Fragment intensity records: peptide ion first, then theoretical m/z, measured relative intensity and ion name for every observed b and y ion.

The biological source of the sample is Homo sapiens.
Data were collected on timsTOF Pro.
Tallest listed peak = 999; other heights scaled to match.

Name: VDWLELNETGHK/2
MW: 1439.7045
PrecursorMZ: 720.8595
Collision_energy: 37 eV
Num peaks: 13
341.193 335 y3+
401.182 999 b3+
442.241 201 y4+
514.266 207 b4+
571.283 305 y5+
643.309 268 b5+
685.326 341 y6+
798.410 67 y7+
870.436 286 b7+
927.453 445 y8+
1040.537 360 y9+
1100.526 621 b9+
1294.606 244 b11+

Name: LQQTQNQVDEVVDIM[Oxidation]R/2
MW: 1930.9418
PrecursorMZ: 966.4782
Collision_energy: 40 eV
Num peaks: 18
242.150 507 b2+
322.154 177 y2+
370.208 207 b3+
435.238 592 y3+
471.256 577 b4+
550.265 999 y4+
599.315 438 b5+
649.334 392 y5+
713.358 261 b6+
748.402 330 y6+
841.416 300 b7+
877.445 361 y7+
940.485 438 b8+
992.472 638 y8+
1091.540 561 y9+
1283.623 346 b11+
1382.691 446 b12+
1562.748 77 y13+

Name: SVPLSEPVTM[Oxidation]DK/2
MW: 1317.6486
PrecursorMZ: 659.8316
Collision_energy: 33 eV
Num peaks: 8
409.175 568 y3+
510.223 500 y4+
609.291 603 y5+
706.344 939 y6+
835.387 112 y7+
922.419 999 y8+
1035.503 517 y9+
1132.555 689 y10+

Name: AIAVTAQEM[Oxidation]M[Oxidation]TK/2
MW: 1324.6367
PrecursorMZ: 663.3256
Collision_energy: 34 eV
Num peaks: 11
185.128 821 b2+
256.166 644 b3+
355.234 599 b4+
456.282 788 b5+
542.231 710 y4+
671.274 488 y5+
799.332 466 y6+
870.370 821 y7+
971.417 999 y8+
1070.486 266 y9+
1141.523 122 y10+

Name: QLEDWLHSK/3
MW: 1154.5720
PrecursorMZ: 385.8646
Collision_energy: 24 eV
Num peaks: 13
234.145 275 y2+
371.193 999 b3+
371.204 387 y3+
393.201 303 y6++
457.722 393 y7++
461.725 264 b7++
484.288 449 y4+
514.264 326 y8++
670.367 342 y5+
785.383 471 b6+
785.394 264 y6+
914.437 359 y7+
1009.474 258 b8+

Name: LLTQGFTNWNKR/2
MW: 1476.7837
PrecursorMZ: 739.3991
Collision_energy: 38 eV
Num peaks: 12
227.175 767 b2+
303.214 107 y2+
328.223 606 b3+
417.257 999 y3+
456.282 410 b4+
603.336 473 y4+
717.379 571 y5+
818.427 232 y6+
965.495 187 y7+
1022.517 972 y8+
1150.575 366 y9+
1251.623 205 y10+